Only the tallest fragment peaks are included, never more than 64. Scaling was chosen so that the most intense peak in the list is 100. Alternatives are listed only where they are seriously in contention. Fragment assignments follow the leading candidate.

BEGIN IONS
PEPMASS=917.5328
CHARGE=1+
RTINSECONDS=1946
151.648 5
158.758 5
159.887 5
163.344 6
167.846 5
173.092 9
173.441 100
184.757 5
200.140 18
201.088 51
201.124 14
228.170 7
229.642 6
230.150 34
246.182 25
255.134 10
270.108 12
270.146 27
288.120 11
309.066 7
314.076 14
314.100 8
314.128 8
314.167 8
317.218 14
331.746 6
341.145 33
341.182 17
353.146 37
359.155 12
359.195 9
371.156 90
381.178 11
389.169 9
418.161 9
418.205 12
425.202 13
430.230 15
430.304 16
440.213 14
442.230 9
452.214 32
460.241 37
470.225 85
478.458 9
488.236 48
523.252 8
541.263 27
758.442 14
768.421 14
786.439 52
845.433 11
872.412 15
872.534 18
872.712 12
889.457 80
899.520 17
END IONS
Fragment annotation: {"a2": 173.092, "b2": 201.088, "y2-H2O": 228.170, "y2": 246.182, "b3": 288.120, "y3": 317.218, "b4-H2O": 371.156, "b4": 389.169, "y4": 430.304, "a5": 460.241, "b5-H2O": 470.225, "b5": 488.236, "p-H2O": 899.520}
Best match: AESTVIAKV
Reliability: 0.99
Monoisotopic mass: 916.5229 Da
Mass error: +2.8 ppm
Matched intensity: 35%
Backbone bonds with an ion: 6 of 8
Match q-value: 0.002
Neutral mass: 916.526 Da
Order taken from the database: A1-E2, K8-V9

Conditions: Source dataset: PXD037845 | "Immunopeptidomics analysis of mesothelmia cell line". The biological source of the sample is Homo sapiens. The samples were not digested with a protease. MS used: Orbitrap Fusion.